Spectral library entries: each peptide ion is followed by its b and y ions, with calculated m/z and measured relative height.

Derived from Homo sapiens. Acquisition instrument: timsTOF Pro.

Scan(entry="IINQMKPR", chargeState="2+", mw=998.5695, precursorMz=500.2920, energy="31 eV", Mz=[400.267,469.277,531.307,659.366,773.409,886.493], i=[75,26,64,50,100,64], ion=["y3","b4","y4","y5","y6","y7"])

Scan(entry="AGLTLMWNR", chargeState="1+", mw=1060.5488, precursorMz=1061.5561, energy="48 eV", Mz=[456.282,475.241,587.322,887.444,990.519], i=[74,91,100,82,52], ion=["b5","y3","b6","b8","y8"])

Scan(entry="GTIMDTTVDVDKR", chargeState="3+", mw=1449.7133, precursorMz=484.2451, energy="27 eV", Mz=[303.214,366.206,418.241,467.254,517.309,524.767,590.287,632.336,697.353,731.405,832.452,933.500,1048.527,1179.567], i=[62,100,52,52,6,67,94,43,50,57,59,39,51,50], ion=["y2","y6++","y3","y8++","y4","y9++","y10++","y5","y12++","y6","y7","y8","y9","y10"])

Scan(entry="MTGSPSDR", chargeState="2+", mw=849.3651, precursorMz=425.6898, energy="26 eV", Mz=[377.178,474.231,561.263,618.284,719.332], i=[35,59,28,100,87], ion=["y3","y4","y5","y6","y7"])

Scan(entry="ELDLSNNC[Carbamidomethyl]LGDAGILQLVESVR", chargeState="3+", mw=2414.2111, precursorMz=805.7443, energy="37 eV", Mz=[361.219,471.245,490.262,558.277,589.330,702.414,830.473,943.557,1059.478,1113.663,1231.526,1359.584], i=[28,99,95,100,92,61,64,86,82,53,30,9], ion=["y3","b4","y4","b5","y5","y6","y7","y8","b9","y10","b11","b13"])

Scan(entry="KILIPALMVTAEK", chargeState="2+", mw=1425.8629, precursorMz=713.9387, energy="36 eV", Mz=[276.155,355.270,448.240,468.354,547.309,636.444,678.349,749.528,791.433,862.470,880.569,959.523,979.637,1072.607,1151.722,1185.691], i=[100,66,49,46,31,41,65,83,56,57,24,77,28,28,16,24], ion=["y2","b3","y4","b4","y5","b6","y6","b7","y7","y8","b8","y9","b9","y10","b11","y11"])

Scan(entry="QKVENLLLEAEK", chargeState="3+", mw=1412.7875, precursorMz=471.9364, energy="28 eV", Mz=[347.193,476.235,589.319,702.403,712.399,815.487], i=[47,85,100,48,66,28], ion=["y3","y4","y5","y6","b6","y7"])

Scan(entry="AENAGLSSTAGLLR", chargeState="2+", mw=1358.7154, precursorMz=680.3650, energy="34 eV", Mz=[315.130,386.167,443.188,529.346,630.393,717.425,730.337,804.457,917.541,974.563,1045.600], i=[32,52,46,46,20,28,31,100,40,68,39], ion=["b3","b4","b5","y5","y6","y7","b8","y8","y9","y10","y11"])